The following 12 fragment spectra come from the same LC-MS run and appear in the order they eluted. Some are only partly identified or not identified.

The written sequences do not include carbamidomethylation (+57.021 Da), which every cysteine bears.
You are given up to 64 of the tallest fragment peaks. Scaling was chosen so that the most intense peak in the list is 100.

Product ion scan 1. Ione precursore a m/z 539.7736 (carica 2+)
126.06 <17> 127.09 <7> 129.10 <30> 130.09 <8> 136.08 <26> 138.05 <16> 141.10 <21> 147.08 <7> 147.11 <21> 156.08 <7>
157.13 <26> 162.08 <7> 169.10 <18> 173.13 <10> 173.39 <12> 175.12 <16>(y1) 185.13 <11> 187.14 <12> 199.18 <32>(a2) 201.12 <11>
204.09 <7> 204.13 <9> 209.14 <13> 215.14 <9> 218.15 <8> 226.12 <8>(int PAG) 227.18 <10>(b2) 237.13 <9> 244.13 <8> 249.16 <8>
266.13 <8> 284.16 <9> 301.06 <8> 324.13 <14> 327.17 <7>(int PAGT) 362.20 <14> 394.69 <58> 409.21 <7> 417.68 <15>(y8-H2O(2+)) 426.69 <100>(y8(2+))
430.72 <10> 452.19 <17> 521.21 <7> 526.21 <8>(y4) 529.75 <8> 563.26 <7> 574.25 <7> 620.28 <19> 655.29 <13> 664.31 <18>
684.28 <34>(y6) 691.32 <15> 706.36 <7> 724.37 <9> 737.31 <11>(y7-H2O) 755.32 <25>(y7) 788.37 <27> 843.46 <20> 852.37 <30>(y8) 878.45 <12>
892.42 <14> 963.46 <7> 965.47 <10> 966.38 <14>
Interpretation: LIPAGTGMM(+31.99)R
Conf.: 0.45
Lower-ranked matches: LIPAGTGM(+31.99)MR, 0.45
The fragments leave the site open.

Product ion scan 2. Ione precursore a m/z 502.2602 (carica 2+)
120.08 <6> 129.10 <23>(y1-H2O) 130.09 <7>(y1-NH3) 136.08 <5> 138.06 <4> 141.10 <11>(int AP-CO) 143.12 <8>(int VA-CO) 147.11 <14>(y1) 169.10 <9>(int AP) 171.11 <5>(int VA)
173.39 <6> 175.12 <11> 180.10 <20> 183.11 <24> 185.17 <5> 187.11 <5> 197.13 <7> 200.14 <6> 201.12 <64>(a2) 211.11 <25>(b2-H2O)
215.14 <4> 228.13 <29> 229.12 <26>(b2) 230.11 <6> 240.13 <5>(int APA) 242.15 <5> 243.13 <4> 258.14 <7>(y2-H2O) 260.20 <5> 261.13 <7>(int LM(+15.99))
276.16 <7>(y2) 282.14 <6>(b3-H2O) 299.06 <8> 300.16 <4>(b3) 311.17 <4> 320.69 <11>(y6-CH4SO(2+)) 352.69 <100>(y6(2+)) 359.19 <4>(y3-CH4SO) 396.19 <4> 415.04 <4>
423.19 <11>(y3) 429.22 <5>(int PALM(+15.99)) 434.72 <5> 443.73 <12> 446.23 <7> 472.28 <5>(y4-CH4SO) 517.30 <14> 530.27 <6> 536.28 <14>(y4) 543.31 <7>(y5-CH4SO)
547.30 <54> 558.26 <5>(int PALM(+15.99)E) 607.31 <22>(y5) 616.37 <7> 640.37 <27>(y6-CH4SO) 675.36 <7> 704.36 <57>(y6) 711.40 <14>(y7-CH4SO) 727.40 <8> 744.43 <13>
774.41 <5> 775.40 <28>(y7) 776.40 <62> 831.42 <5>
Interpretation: EVAPALM(+15.99)EK
Conf.: 0.99
Lower-ranked matches: none
Chemical formula: C43H74N10O15S | Calculated mass: 1002.5056 Da

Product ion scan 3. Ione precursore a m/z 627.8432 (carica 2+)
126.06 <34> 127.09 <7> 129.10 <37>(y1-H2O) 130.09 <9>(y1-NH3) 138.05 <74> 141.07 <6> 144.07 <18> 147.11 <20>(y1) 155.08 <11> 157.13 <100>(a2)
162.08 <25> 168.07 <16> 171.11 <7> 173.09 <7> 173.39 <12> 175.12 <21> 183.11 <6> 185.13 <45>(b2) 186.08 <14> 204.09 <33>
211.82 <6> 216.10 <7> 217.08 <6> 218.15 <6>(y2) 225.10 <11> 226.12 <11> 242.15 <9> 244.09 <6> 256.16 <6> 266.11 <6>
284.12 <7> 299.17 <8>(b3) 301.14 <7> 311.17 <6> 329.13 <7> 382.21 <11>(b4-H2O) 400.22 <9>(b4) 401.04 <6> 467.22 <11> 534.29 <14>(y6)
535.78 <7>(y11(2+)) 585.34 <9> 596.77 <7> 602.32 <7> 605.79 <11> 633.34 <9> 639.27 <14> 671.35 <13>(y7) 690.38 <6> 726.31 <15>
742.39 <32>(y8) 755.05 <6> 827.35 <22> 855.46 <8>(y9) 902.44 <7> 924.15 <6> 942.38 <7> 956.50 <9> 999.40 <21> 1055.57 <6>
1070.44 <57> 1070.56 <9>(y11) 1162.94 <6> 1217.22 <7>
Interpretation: AINTIAHSTGAAK
Conf.: 0.99
Lower-ranked matches: none
Chemical formula: C53H91N17O18 | Calculated mass: 1253.6728 Da

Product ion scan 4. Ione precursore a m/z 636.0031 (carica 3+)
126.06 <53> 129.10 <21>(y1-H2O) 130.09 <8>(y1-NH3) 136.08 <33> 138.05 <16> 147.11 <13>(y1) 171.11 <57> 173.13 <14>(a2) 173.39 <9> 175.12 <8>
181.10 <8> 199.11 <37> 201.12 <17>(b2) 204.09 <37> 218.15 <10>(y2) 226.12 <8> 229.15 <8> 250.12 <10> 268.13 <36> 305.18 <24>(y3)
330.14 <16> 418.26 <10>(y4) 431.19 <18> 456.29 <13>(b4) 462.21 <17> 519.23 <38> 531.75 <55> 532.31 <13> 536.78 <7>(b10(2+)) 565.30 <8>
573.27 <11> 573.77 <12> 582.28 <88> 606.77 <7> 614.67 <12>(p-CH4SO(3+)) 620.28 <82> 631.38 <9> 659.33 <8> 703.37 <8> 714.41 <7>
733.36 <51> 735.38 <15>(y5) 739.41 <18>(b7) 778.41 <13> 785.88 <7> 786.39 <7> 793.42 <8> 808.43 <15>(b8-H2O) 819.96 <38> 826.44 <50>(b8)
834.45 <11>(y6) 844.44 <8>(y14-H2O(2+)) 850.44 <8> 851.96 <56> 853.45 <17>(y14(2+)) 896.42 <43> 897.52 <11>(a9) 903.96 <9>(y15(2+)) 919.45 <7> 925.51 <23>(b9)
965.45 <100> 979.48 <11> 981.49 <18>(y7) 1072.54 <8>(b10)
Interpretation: VTVRPGESVM(+15.99)VN(+203.08)ISAK
Conf.: 0.85
Lower-ranked matches: none
Chemical formula: C80H140N22O29S | Calculated mass: 1904.9877 Da

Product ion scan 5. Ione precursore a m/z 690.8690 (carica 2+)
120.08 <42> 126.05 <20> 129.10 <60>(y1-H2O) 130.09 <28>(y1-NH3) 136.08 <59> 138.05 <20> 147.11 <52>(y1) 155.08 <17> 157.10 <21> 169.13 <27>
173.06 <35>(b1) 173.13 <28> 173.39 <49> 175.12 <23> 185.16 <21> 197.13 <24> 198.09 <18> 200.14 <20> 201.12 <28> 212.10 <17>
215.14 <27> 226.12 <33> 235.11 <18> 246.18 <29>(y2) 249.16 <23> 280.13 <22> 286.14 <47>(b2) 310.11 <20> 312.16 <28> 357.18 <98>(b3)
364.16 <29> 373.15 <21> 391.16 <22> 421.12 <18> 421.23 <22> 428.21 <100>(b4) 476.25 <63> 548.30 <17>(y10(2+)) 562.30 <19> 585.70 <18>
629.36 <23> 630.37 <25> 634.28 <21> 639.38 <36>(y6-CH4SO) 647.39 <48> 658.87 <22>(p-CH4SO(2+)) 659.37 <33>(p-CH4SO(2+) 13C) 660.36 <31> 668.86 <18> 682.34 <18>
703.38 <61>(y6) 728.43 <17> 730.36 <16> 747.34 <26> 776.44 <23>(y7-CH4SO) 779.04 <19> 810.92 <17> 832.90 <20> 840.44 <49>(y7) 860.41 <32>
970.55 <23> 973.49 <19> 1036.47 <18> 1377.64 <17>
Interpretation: (+43.01)-EIAAIHPNM(+15.99)VVK
Conf.: 0.85
Lower-ranked matches: none
Chemical formula: C60H101N17O18S | Calculated mass: 1379.7231 Da

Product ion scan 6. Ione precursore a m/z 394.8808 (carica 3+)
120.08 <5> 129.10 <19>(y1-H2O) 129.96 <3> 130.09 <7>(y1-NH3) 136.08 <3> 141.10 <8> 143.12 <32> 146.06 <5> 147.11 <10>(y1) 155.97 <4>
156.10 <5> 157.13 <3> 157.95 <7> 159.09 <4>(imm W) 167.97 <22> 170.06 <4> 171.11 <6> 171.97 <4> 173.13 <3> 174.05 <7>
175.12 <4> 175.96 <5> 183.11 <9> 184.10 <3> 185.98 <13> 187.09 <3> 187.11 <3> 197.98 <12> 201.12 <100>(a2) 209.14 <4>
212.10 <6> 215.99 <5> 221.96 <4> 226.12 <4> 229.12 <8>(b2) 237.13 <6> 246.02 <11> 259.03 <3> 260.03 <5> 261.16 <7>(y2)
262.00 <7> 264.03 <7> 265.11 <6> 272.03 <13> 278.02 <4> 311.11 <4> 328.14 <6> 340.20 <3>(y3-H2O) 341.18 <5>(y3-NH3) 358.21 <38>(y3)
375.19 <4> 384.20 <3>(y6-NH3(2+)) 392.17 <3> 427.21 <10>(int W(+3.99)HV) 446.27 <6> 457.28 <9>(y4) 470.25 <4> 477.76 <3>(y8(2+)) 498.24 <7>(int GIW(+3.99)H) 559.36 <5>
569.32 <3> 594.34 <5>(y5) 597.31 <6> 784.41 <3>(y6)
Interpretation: DLGIW(+3.99)HVPNK
Conf.: 0.90
Lower-ranked matches: none
Chemical formula: C54H83N15O15 | Calculated mass: 1181.6193 Da

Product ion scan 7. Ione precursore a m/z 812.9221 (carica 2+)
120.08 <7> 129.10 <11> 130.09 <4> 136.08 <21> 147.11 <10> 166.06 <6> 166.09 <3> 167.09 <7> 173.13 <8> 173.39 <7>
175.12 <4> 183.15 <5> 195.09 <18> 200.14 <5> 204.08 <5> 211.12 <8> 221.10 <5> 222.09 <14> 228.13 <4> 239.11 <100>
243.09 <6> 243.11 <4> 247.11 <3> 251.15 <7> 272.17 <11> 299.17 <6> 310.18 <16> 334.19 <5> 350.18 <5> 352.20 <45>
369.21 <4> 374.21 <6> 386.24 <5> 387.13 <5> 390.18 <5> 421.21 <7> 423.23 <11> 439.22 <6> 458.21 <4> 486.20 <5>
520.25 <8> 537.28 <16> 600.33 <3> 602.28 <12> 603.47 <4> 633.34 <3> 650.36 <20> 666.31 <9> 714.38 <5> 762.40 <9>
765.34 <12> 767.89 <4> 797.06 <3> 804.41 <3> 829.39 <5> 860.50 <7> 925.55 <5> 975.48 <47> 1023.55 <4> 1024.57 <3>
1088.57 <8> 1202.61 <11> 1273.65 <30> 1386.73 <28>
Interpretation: no reliable match

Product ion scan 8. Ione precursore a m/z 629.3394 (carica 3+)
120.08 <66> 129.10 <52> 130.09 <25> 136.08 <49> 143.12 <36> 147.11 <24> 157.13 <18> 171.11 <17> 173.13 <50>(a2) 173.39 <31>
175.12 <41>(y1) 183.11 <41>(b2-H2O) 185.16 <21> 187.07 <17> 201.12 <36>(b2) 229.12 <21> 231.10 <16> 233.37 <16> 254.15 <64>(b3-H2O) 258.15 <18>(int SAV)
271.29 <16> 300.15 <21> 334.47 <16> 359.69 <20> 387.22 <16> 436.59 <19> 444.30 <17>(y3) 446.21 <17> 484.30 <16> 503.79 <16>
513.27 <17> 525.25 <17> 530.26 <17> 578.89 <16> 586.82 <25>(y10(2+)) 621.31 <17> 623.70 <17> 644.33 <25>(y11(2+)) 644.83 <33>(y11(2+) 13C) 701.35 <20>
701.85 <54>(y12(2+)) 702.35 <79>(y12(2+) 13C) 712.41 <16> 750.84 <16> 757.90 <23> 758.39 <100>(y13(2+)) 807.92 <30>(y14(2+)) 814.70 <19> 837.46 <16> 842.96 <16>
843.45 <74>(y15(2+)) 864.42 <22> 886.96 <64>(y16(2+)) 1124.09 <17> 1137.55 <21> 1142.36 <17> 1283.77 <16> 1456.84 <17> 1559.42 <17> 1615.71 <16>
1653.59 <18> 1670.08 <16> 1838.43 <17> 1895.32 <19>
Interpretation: ISAVIN(+0.98)DTQVVEGDLRR
Conf.: 0.95
Lower-ranked matches: none
Chemical formula: C79H136N24O29 | Calculated mass: 1884.9905 Da

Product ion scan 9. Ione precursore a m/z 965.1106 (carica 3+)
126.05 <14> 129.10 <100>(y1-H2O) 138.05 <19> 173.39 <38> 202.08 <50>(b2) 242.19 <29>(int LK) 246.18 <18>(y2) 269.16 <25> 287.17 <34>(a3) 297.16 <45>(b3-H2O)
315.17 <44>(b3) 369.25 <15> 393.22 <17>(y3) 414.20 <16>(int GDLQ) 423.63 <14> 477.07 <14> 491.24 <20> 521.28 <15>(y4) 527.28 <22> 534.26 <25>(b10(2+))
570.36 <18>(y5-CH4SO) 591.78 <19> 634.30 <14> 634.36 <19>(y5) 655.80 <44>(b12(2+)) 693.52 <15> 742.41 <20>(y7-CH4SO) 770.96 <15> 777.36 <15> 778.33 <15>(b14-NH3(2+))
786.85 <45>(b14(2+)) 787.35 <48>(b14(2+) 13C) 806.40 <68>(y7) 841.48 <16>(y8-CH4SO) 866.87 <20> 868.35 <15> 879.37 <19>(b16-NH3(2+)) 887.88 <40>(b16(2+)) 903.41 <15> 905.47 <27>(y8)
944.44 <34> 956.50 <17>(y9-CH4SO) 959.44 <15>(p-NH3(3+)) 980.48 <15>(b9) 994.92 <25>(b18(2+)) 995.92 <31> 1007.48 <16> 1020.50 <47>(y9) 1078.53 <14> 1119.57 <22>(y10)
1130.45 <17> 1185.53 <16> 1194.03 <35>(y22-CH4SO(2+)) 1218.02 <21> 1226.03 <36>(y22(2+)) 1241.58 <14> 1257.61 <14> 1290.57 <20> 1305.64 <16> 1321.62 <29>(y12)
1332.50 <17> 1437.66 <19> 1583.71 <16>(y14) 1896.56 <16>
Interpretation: (+43.01)-GTLKPDSTHSNEFDSDVDVGDLQM(+15.99)VK
Conf.: 0.85
Lower-ranked matches: none
Chemical formula: C120H189N33O48S | Calculated mass: 2892.3083 Da

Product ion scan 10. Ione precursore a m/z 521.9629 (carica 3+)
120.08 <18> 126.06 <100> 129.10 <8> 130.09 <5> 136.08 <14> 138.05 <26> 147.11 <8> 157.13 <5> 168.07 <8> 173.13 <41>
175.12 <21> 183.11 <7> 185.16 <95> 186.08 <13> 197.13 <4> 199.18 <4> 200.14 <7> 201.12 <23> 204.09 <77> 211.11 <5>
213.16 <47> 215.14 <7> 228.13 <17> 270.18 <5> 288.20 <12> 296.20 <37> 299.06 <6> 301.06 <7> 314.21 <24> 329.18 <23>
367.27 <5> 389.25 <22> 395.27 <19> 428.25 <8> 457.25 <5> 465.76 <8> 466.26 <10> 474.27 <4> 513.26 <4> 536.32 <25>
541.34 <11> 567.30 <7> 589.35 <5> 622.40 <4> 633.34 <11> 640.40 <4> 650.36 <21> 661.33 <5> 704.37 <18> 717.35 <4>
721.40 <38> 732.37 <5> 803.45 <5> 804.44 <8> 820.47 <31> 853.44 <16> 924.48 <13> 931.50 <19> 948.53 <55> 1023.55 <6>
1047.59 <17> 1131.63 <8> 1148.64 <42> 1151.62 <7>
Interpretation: no reliable match

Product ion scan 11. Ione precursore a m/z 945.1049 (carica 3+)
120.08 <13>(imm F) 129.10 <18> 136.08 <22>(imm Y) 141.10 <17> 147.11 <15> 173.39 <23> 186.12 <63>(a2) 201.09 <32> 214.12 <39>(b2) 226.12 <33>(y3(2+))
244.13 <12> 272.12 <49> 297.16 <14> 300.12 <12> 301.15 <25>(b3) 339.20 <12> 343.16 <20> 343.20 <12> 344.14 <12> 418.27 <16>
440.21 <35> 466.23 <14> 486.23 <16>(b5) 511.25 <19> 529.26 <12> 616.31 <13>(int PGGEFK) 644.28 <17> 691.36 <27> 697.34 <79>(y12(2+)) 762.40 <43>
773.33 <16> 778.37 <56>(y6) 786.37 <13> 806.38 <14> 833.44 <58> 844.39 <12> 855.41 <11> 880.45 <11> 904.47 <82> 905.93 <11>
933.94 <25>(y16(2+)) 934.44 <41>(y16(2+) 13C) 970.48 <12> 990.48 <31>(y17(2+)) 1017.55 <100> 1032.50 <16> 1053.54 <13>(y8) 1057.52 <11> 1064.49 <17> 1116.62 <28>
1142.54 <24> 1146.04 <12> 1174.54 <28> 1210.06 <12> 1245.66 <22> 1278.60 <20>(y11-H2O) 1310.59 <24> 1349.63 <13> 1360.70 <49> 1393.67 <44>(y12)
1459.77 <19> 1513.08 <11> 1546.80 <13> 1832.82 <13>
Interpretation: NVSNAGYM(+15.99)IGTWEPGGEFKPETEFR selected as M+1
Conf.: 0.90
Lower-ranked matches: none
Chemical formula: C126H182N32O41S | Calculated mass: 2831.2861 Da

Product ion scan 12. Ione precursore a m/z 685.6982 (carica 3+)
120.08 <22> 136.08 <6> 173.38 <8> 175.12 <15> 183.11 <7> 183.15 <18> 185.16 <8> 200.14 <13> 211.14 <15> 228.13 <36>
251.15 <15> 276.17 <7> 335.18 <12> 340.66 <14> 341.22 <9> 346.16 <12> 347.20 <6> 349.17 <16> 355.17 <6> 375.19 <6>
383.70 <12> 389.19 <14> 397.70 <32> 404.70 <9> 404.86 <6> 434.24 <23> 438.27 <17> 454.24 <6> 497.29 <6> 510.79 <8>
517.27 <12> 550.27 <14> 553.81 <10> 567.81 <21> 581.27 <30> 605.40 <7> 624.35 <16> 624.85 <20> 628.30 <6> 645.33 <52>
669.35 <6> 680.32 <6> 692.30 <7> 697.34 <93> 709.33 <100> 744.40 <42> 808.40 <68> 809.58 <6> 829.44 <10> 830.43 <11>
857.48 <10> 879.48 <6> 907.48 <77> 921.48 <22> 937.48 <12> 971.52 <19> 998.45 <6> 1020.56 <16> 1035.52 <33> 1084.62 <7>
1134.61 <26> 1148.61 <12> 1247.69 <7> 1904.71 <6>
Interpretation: unidentified

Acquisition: Label-free metaproteomics of stool microbes from healthy volunteers and ulcerative colitis patients, run in parallel with 16S rRNA sequencing, to find proteins differing between the groups. A subset of samples was also enriched with a biotinylated fluorophosphonate probe to profile active serine hydrolases. The sample: organism: human gut microbiota; material: fecal microbes (stool). enzyme=trypsin. Mass spectrometer: Orbitrap Fusion. Fragmentation method: HCD.